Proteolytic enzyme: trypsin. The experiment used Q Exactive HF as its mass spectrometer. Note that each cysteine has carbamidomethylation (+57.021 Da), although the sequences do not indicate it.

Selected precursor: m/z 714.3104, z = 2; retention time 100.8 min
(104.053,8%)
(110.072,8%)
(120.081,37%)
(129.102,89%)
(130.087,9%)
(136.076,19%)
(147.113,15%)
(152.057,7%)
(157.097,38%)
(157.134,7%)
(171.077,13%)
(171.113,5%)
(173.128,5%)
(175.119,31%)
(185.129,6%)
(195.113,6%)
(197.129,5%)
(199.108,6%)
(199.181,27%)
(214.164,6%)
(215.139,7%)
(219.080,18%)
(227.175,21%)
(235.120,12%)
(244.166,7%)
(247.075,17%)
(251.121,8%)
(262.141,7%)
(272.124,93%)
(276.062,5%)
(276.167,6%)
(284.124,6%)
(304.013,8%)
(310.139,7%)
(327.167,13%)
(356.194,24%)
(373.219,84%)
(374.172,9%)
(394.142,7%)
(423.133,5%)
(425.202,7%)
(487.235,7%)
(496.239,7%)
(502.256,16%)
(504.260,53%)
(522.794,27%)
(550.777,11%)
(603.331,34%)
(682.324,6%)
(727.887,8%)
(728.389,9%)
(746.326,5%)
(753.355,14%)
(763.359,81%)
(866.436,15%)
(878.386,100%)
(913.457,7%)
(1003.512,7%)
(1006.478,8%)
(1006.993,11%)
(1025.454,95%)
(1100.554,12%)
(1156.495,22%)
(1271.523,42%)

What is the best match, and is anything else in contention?
* GVDMFDCVMPTR - 99%

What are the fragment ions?
104.053 = imm M, 120.081 = imm F, 129.102 = a2, 157.097 = b2, 171.113 = int. PT-CO, 175.119 = y1, 199.108 = int. PT, 219.080 = int. DM-CO, 247.075 = int. DM, 272.124 = b3, 276.167 = y2, 356.194 = y3-NH3, 373.219 = y3, 394.142 = int. DMF, 423.133 = int. FDC, 487.235 = y4-NH3, 504.260 = y4, 603.331 = y5, 746.326 = y6-NH3, 763.359 = y6, 878.386 = y7, 1025.454 = y8, 1156.495 = y9, 1271.523 = y10

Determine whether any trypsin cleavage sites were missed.
None were missed.